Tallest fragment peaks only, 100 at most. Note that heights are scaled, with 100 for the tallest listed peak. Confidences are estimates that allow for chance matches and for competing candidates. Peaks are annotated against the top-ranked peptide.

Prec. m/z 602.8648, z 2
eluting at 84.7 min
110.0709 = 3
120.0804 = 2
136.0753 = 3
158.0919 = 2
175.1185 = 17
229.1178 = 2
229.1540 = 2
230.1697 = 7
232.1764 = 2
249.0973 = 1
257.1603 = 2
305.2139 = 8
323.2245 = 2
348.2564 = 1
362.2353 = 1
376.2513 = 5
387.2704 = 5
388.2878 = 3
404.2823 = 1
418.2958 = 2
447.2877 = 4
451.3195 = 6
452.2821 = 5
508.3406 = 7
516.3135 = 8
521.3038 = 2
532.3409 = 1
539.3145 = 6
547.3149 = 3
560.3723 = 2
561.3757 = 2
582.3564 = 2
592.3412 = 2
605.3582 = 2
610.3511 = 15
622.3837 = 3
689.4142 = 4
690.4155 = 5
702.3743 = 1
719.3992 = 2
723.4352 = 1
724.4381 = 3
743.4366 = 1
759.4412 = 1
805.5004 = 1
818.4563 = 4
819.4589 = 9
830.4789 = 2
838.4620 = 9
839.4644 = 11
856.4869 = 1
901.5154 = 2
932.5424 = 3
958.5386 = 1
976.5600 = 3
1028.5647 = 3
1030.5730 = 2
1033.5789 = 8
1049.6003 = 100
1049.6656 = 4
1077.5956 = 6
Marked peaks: 175.12 is y1+; 387.27 is y3+; 516.31 is y4+; 376.25 is b1+; 447.29 is b2+; 560.37 is b3+; 689.41 is b4+; 818.46 is b5+; 158.09 is y1-NH3+; 257.16 is y2-NH3+; 348.26 is a1+; 305.21 is cleaved tag
Suggested sequence: [TMTpro]-AALEELVR [99%]
Formula: C47[13C]7H94N12[15N]2O16
Calculated mass: 1203.7148 Da
Bonds covered: 6 of 7
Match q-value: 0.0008
Taxon: Mus musculus

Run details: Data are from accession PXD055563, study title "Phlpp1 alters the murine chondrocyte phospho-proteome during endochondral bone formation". The sample was sourced from Mus musculus. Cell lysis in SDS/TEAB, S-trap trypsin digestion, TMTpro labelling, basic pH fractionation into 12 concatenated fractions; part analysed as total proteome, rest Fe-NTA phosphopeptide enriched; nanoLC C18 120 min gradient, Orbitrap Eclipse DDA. Experimental condition: material: chondrocytes; extract: total protein (unenriched); fraction: 02. Cleavage enzyme: trypsin.